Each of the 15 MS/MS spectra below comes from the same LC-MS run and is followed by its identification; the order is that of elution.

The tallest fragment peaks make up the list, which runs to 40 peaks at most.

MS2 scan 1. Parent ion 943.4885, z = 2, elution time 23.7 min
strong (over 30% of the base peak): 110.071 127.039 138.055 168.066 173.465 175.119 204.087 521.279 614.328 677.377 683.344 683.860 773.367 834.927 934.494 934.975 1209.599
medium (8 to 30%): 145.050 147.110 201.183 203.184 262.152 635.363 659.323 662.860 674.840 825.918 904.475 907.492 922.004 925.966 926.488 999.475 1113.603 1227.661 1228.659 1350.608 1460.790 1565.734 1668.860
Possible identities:
* (+304.21)-TDRPLPENPYHSR (firm, 99%)
Error: -6.6 ppm
Peak labels:
110.071  imm(H)
175.119  y1
262.152  y2
521.279  b2
614.328  b8^2
659.323  y5
662.860  b9^2
674.840  y11-NH3^2
677.377  b3
683.344  y11^2
773.367  y6
934.494  parent-H2O^2
934.975  parent-NH3^2
999.475  y8
1113.603  b7
1209.599  y10
1227.661  b8
1228.659  b8 iso1

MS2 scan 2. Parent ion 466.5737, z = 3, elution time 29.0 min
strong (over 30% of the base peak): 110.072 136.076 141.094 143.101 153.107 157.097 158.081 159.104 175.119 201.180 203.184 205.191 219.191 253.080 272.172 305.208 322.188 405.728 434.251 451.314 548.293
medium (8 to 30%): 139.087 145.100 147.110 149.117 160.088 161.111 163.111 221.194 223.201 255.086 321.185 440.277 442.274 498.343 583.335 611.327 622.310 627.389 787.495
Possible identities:
* (+304.21)-ENVEYHFR (firm, 98%)
Error: -3.5 ppm
Peak labels:
110.072  imm(H)
136.076  imm(Y)
175.119  y1
322.188  y2
434.251  b1
548.293  b2
622.310  y4

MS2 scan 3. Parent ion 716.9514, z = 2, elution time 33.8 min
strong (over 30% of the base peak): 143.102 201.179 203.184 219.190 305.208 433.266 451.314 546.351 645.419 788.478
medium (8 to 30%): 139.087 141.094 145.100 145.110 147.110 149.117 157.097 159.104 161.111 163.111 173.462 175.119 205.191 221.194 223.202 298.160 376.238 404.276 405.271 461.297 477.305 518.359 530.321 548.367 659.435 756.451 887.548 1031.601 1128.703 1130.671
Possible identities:
* (+304.21)-QIIEPPK(+304.21) (firm, 99%)
Error: -2.0 ppm
Peak labels:
405.271  a1
433.266  b1
451.314  y1
518.359  a2
546.351  b2
548.367  y2
645.419  y3
659.435  b3
756.451  y4-H2O
788.478  b4
887.548  y5

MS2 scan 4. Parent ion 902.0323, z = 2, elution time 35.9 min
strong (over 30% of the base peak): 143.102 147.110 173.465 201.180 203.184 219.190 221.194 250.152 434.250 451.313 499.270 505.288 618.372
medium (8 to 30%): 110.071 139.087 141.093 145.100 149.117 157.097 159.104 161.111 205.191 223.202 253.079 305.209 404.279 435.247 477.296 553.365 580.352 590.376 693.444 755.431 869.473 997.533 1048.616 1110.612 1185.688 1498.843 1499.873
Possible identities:
* (+304.21)-EAIHNQLLEK(+304.21) (firm, 99%)
Error: -0.6 ppm
Peak labels:
110.071  imm(H)
305.209  tag ion
434.250  b1
435.247  b5^2
451.313  y1
477.296  a2
499.270  b6^2
505.288  b2
580.352  y2
590.376  a3
618.372  b3
693.444  y3
755.431  b4
869.473  b5
997.533  b6
1048.616  y6
1110.612  b7
1185.688  y7

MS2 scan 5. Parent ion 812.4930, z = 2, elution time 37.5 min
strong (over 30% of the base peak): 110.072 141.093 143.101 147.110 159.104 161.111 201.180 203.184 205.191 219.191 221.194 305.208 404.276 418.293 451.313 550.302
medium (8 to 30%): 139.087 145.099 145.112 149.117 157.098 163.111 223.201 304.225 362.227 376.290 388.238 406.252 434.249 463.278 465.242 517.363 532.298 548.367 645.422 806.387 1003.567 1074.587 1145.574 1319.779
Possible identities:
* (+304.21)-VLQTEQAVK(+304.21) (firm, 99%)
Error: -6.3 ppm
Peak labels:
376.290  a1
404.276  b1
451.313  y1
517.363  b2
645.422  b3
1003.567  b6

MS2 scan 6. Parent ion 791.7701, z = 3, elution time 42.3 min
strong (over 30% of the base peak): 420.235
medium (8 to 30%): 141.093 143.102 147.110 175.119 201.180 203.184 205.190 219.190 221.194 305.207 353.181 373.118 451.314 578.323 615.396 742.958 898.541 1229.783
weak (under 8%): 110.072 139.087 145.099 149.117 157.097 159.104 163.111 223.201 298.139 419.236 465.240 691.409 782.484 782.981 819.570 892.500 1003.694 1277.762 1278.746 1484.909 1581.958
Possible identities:
* (+304.21)-DPC(+57.02)DPPGTPEAIIVK(+304.21)R (good, 90%)
Error: -4.2 ppm
Peak labels:
175.119  y1
298.139  int(PEA)
353.181  int(PPGT)
373.118  int(PC(+57.02)D)
420.235  b1
615.396  y8^2
742.958  y11^2
782.484  y12-H2O^2
782.981  y12-H2O^2 iso1
819.570  y4
1003.694  y6
1229.783  y8
1484.909  y11
1581.958  y12

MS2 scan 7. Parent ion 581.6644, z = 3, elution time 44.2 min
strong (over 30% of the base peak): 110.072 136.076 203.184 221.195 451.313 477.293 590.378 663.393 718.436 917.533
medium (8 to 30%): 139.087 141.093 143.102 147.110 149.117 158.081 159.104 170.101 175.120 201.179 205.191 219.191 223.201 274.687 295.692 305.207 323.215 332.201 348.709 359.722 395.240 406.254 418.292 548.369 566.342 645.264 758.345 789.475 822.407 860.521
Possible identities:
* (+304.21)-TAIQAAGYPDK(+304.21) (firm, 99%)
Error: -6.3 ppm
Peak labels:
136.076  imm(Y)
332.201  y3^2
406.254  b1
451.313  y1
477.293  b2
566.342  y2
590.378  b3
663.393  y3
718.436  b4
789.475  b5
860.521  b6
917.533  b7

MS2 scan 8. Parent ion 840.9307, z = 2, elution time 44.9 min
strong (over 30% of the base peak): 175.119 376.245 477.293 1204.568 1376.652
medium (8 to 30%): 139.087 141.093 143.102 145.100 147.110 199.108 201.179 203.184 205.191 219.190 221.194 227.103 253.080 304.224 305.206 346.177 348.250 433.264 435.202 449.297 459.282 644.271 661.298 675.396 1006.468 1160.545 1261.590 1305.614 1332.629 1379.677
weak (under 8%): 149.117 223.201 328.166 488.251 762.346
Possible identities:
* (+304.21)-ATPTPFTPEMER (firm, 99%)
Error: -1.6 ppm
Peak labels:
175.119  y1
199.108  int(TP)
227.103  int(PE)
328.166  int(TPF-H2O)
346.177  int(TPF)
435.202  y3
459.282  b2-H2O
477.293  b2
644.271  y5-NH3
661.298  y5
675.396  b4
762.346  y6
1006.468  y8
1204.568  y10
1305.614  y11

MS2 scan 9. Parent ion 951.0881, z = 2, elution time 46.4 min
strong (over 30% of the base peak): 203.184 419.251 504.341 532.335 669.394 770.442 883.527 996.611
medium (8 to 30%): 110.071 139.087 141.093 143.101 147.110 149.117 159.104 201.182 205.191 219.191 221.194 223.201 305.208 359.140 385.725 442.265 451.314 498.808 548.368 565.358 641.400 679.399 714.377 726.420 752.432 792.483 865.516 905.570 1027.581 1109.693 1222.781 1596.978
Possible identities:
* (+304.21)-NLHTLILINNK(+304.21) (firm, 99%)
Error: -5.4 ppm
Peak labels:
110.071  imm(H)
419.251  b1
442.265  b5^2
451.314  y1
498.808  b6^2
504.341  a2
532.335  b2
565.358  y2
641.400  a3
669.394  b3
679.399  y3
752.432  b4-H2O
770.442  b4
792.483  y4
865.516  b5-H2O
883.527  b5
905.570  y5
996.611  b6
1109.693  b7
1222.781  b8

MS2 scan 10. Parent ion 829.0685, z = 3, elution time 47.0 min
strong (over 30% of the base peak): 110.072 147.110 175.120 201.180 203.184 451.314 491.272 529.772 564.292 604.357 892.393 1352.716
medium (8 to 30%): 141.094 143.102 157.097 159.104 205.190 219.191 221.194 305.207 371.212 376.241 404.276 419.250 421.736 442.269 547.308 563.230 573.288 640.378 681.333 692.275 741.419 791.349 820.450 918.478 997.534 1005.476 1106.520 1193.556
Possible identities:
* (+304.21)-ADIHTTDSFSTLTVENC(+57.02)NR (firm, 99%)
Error: -0.8 ppm
Peak labels:
110.072  imm(H)
175.120  y1
371.212  b4^2
421.736  b5^2
491.272  b2
529.772  b7^2
563.230  y4
573.288  b8^2
604.357  b3
681.333  b10-H2O^2
692.275  y5
741.419  b4
791.349  y6
892.393  y7
1005.476  y8
1106.520  y9
1193.556  y10

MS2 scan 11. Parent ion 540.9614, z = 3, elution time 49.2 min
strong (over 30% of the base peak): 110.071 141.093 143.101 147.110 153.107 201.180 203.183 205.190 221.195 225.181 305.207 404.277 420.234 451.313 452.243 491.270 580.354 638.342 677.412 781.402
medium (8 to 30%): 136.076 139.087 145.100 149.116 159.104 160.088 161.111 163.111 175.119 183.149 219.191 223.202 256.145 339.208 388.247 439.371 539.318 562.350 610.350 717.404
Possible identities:
* (+304.21)-M(+15.99)LSEIM(+15.99)EK(+304.21) (firm, 98%)
Error: -6.2 ppm
Peak labels:
451.313  y1
452.243  b1
562.350  y2-H2O
580.354  y2
717.404  b4-CH4SO
781.402  b4

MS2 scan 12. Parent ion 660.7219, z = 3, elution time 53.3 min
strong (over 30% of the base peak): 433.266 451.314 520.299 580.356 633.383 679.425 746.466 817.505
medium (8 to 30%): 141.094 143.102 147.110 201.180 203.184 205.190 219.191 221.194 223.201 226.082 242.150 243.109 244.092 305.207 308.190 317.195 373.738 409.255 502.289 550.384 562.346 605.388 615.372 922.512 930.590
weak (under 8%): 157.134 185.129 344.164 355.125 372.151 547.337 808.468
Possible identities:
* (+304.21)-QSILAIQNEVEK(+304.21) (firm, 99%)
Error: -3.7 ppm
Peak labels:
226.082  int(NE-H2O)
242.150  int(IQ)
243.109  int(QN)
244.092  int(NE)
372.151  int(QNE)
433.266  b1
451.314  y1
502.289  b2-H2O
520.299  b2
562.346  y2-H2O
580.356  y2
605.388  a3
615.372  b3-H2O
633.383  b3
679.425  y3
746.466  b4
808.468  y4
817.505  b5
922.512  y5
930.590  b6

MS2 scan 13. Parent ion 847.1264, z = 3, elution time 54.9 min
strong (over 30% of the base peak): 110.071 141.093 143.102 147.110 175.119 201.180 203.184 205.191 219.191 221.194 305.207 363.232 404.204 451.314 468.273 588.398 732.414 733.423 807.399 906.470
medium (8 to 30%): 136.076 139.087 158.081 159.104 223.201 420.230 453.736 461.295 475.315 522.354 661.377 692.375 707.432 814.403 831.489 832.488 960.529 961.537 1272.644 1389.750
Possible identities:
* (+304.21)-AVLHLTAEQPTGDEEALATIR (good, 90%)
Error: -0.9 ppm
Peak labels:
110.071  imm(H)
175.119  y1
363.232  b4^2
461.295  b6-H2O^2
475.315  b2
588.398  b3
733.423  b11^2
1272.644  y12

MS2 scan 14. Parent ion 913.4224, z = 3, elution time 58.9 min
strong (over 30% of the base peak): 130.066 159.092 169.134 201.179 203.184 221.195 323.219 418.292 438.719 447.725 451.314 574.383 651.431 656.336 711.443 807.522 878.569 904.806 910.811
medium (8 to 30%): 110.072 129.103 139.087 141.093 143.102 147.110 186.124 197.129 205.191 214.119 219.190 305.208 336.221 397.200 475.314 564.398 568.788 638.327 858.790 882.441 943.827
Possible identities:
* (+304.21)-YGMHTLEINAC(+57.02)DFEDTAQYR (good, 90%)
Error: +1.3 ppm
Peak labels:
110.072  imm(H)
397.200  b4^2
438.719  b5-H2O^2
447.725  b5^2
568.788  b7^2
638.327  y5
656.336  b3

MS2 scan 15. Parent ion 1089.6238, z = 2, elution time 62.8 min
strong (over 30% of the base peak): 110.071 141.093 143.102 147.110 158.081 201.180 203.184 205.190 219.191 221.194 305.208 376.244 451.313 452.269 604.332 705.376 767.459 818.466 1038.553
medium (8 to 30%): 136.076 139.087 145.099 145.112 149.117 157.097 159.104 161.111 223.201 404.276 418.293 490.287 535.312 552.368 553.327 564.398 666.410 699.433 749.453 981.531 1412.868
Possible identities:
* (+304.21)-ANNTLYGLSAGIFTK(+304.21) (firm, 99%)
Error: +1.1 ppm
Peak labels:
136.076  imm(Y)
376.244  b1
451.313  y1
490.287  b2
552.368  y2
604.332  b3
699.433  y3
705.376  b4
818.466  b5
981.531  b6
1038.553  b7

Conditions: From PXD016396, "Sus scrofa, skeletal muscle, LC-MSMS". Sample: Sus scrofa domesticus. The sample: run type: fraction series; strain: Duroc x Landrace x Large White crossbred; material: longissimus dorsi skeletal muscle; multiplexed diets: control (1.31% lysine), lysine deficiency (0.83% lysine), lysine rescue, pooled reference; fraction: 12. For digestion, trypsin was used. The fragmentation method was HCD, and the measurements were made on Orbitrap Fusion.